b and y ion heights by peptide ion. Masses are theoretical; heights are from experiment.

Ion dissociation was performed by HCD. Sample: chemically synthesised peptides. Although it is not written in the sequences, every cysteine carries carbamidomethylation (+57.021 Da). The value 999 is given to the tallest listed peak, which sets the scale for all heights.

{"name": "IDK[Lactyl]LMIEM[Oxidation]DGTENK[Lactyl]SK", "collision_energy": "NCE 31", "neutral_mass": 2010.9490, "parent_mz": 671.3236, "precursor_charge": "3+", "mz": [1234.569, 1226.521, 1097.478, 950.443, 933.429, 915.486, 835.416, 792.368, 786.443, 778.394, 677.346, 673.359, 542.318, 475.725, 434.261, 429.234, 337.183, 234.145, 229.118, 147.113], "abundance": [31, 61, 36, 319, 43, 65, 324, 6, 130, 305, 255, 459, 312, 23, 224, 999, 27, 214, 300, 414], "ion": ["b10", "y10", "y9", "y8", "b15²⁺", "b7", "y7", "y13²⁺", "b6", "y6", "y5", "b5", "b4", "y8²⁺", "y3", "b3", "b5²⁺", "y2", "b2", "y1"]}

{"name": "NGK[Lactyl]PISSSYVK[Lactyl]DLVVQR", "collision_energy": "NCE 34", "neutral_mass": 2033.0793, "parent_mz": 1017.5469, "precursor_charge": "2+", "mz": [1662.906, 1565.853, 1452.769, 1365.737, 1278.705, 1191.673, 1028.610, 929.541, 729.425, 614.398, 582.325, 501.314, 402.246, 372.188, 303.178, 175.119, 172.072], "abundance": [999, 66, 442, 219, 148, 127, 143, 134, 103, 241, 21, 73, 108, 754, 56, 193, 52], "ion": ["y14", "y13", "y12", "y11", "y10", "y9", "y8", "y7", "y6", "y5", "b5", "y4", "y3", "b3", "y2", "y1", "b2"]}

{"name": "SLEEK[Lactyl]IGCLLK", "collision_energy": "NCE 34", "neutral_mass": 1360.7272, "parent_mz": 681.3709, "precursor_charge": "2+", "mz": [659.325, 590.333, 459.209, 373.281, 330.166, 260.197, 201.123, 147.113], "abundance": [91, 290, 414, 208, 431, 310, 999, 403], "ion": ["b5", "y5", "b4", "y3", "b3", "y2", "b2", "y1"]}

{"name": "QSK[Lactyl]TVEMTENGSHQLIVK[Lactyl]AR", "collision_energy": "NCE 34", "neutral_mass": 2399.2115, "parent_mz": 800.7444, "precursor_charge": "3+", "mz": [1524.813, 1423.765, 1294.723, 1180.680, 1136.584, 1123.658, 1093.068, 1036.626, 993.010, 977.461, 942.486, 899.567, 892.952, 828.430, 771.509, 762.910, 751.333, 712.386, 658.425, 647.865, 590.844, 545.341, 518.817, 446.272, 416.214, 246.156, 216.098, 175.119], "abundance": [207, 238, 369, 495, 117, 214, 118, 550, 475, 108, 536, 999, 838, 702, 917, 613, 142, 217, 578, 243, 107, 740, 273, 424, 295, 285, 336, 699], "ion": ["y13", "y12", "y11", "y10", "y19²⁺", "y9", "y18²⁺", "y8", "y17²⁺", "b8", "y16²⁺", "y7", "y15²⁺", "y14²⁺", "y6", "y13²⁺", "b13²⁺", "y12²⁺", "y5", "y11²⁺", "y10²⁺", "y4", "y8²⁺", "y3", "b3", "y2", "b2", "y1"]}

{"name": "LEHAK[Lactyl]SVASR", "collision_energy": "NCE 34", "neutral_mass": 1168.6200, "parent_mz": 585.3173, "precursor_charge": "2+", "mz": [1056.543, 927.501, 908.484, 790.442, 719.405, 651.346, 528.775, 519.289, 498.261, 464.254, 451.230, 432.257, 380.193, 333.188, 262.151, 243.134, 175.119], "abundance": [98, 261, 26, 748, 458, 45, 161, 323, 41, 999, 77, 44, 256, 80, 45, 80, 185], "ion": ["y9", "y8", "b8", "y7", "y6", "b5", "y9²⁺", "y5", "b9²⁺", "y8²⁺", "b4", "y4", "b3", "y3", "y2", "b2", "y1"]}

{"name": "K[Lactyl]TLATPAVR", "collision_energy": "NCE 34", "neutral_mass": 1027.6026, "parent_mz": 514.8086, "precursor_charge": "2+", "mz": [828.494, 727.446, 614.362, 543.325, 442.277, 415.255, 302.171, 175.119], "abundance": [466, 999, 597, 301, 336, 127, 251, 382], "ion": ["y8", "y7", "y6", "y5", "y4", "b3", "b2", "y1"]}

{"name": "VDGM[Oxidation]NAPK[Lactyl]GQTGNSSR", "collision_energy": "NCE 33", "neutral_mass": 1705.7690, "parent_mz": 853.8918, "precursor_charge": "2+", "mz": [1288.624, 1174.581, 1103.544, 1006.491, 901.408, 806.375, 749.354, 621.295, 604.240, 587.794, 552.276, 533.202, 520.247, 463.226, 419.159, 349.183, 272.124, 262.151, 215.103, 175.119], "abundance": [92, 129, 999, 54, 6, 210, 29, 91, 42, 18, 107, 14, 69, 17, 33, 28, 49, 22, 14, 18], "ion": ["y12", "y11", "y10", "y9", "b8", "y8", "y7", "y6", "b6", "y11²⁺", "y10²⁺", "b5", "y5", "y4", "b4", "y3", "b3", "y2", "b2", "y1"]}

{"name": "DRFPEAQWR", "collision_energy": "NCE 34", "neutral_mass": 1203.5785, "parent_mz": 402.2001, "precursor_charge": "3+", "mz": [716.336, 689.337, 645.299, 560.294, 489.257, 419.204, 361.198, 272.135, 245.132, 175.119], "abundance": [39, 62, 244, 283, 246, 861, 322, 542, 80, 999], "ion": ["b6", "y5", "b5", "y4", "y3", "b3", "y2", "b2", "y3²⁺", "y1"]}

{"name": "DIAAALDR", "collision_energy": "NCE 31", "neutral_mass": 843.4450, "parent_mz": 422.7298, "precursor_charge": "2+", "mz": [729.425, 670.341, 616.341, 555.314, 545.304, 474.267, 442.230, 403.230, 371.193, 365.216, 308.674, 300.155, 290.146, 237.637, 229.118, 175.119], "abundance": [7, 11, 999, 6, 571, 388, 20, 128, 280, 17, 15, 231, 71, 7, 579, 341], "ion": ["y7", "b7", "y6", "b6", "y5", "y4", "b5", "y3", "b4", "y7²⁺", "y6²⁺", "b3", "y2", "y4²⁺", "b2", "y1"]}

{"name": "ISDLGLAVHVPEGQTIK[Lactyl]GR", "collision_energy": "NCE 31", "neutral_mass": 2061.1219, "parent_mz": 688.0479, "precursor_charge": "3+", "mz": [1463.797, 1392.759, 1293.691, 1288.690, 1156.632, 1057.564, 1005.573, 975.026, 960.511, 931.510, 873.997, 831.468, 817.455, 788.944, 774.447, 769.445, 732.402, 696.883, 647.349, 646.388, 644.848, 599.340, 578.820, 545.341, 529.285, 503.290, 486.256, 480.759, 432.257, 429.234, 316.150, 232.140, 201.123, 175.119], "abundance": [9, 19, 199, 3, 176, 999, 63, 236, 46, 115, 137, 145, 206, 25, 19, 12, 16, 64, 62, 152, 11, 26, 2, 44, 64, 13, 106, 13, 54, 45, 438, 42, 279, 179], "ion": ["y13", "y12", "y11", "b13", "y10", "y9", "b10", "y18²⁺", "y8", "y17²⁺", "y16²⁺", "y7", "y15²⁺", "y14²⁺", "y6", "b8", "y13²⁺", "y12²⁺", "y11²⁺", "y5", "b13²⁺", "b6", "y10²⁺", "y4", "y9²⁺", "b10²⁺", "b5", "y8²⁺", "y3", "b4", "b3", "y2", "b2", "y1"]}

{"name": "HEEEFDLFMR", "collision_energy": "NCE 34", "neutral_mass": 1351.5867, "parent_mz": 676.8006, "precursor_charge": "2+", "mz": [1215.535, 1086.492, 957.450, 900.373, 828.407, 787.289, 681.339, 608.271, 566.312, 525.194, 453.228, 396.151, 306.159, 267.109, 175.119], "abundance": [999, 955, 305, 75, 237, 120, 121, 29, 492, 60, 80, 85, 57, 676, 413], "ion": ["y9", "y8", "y7", "b7", "y6", "b6", "y5", "y9²⁺", "y4", "b4", "y3", "b3", "y2", "b2", "y1"]}

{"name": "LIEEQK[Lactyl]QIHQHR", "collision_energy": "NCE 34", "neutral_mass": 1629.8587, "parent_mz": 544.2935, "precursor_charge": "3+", "mz": [1146.613, 1018.554, 818.438, 759.395, 702.853, 690.379, 638.331, 577.295, 573.810, 509.781, 440.236, 345.693, 312.178, 227.175, 175.119], "abundance": [108, 225, 456, 291, 999, 411, 284, 884, 219, 193, 456, 40, 423, 295, 665], "ion": ["y8", "y7", "y6", "y11²⁺", "y10²⁺", "y5", "y9²⁺", "y4", "y8²⁺", "y7²⁺", "y3", "y5²⁺", "y2", "b2", "y1"]}

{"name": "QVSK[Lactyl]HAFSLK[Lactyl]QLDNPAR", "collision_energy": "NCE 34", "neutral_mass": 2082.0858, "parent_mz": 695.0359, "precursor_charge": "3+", "mz": [1431.759, 1360.722, 1270.679, 1213.654, 1126.621, 1070.563, 1013.537, 957.479, 928.487, 870.447, 813.421, 784.913, 723.378, 685.363, 652.341, 607.330, 572.279, 507.272, 457.252, 343.209, 315.166, 258.145, 246.156, 228.134, 175.119], "abundance": [68, 115, 53, 173, 98, 410, 406, 75, 47, 87, 999, 26, 72, 776, 41, 62, 678, 53, 780, 364, 30, 32, 27, 87, 356], "ion": ["y12", "y11", "b10", "y10", "y9", "b9", "y8", "b8", "y15²⁺", "b7", "y7", "y13²⁺", "b6", "y6", "b5", "y10²⁺", "y5", "y8²⁺", "y4", "y3", "b3", "b4²⁺", "y2", "b2", "y1"]}